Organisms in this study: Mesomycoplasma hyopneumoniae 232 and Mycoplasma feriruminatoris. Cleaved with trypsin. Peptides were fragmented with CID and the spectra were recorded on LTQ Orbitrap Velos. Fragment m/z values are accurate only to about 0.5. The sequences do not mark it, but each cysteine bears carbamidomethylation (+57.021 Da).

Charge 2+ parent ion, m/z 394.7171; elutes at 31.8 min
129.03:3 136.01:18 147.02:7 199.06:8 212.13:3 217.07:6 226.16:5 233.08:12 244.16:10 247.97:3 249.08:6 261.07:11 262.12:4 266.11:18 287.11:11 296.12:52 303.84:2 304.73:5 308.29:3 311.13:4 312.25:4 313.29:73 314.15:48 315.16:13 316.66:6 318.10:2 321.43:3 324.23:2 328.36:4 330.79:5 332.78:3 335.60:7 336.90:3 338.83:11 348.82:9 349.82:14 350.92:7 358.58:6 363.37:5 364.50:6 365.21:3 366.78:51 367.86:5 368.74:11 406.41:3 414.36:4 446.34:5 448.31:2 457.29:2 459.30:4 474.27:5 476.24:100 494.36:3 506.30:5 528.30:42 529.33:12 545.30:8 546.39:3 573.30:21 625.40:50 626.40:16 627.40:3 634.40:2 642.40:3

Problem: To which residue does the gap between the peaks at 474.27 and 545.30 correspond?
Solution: The gap equals 71.03 and corresponds to alanine (A), which has a residue mass of 71.04.

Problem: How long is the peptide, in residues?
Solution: Residue count: 7.

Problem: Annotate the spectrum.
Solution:
| m/z | ion |
|---|---|
| 147.02 | y(1) +K |
| 244.16 | y(2) +P |
| 315.16 | y(3) +A |
| 528.30 | y(5) +NV |
| 625.40 | y(6) +P |
| 313.29 | y(6)^2 |
| 261.07 | b(2) +YP |
| 474.27 | b(4) +NV |
| 545.30 | b(5) +A |
| 642.40 | b(6) +P |
| 226.16 | y(2)-18 |
| 457.29 | b(4)-17 |
| 233.08 | a(2) |
| 529.33 | y(5) 13C |
| 546.39 | b(5) 13C |
| 626.40 | y(6) 13C |

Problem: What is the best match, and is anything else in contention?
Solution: YPNVAPK
Probability correct: 0.99
Lower-ranked matches: none

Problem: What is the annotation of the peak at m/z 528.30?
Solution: m/z 528.30 is due to y(5), that is, the last 5 residues (NVAPK), charge 1+.

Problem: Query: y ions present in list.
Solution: y1, y2, y3, y5 and y6.

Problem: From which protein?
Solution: Phosphoenolpyruvate-protein phosphotransferase (ptsI, Q600I5, Mesomycoplasma hyopneumoniae), residues 419 to 425.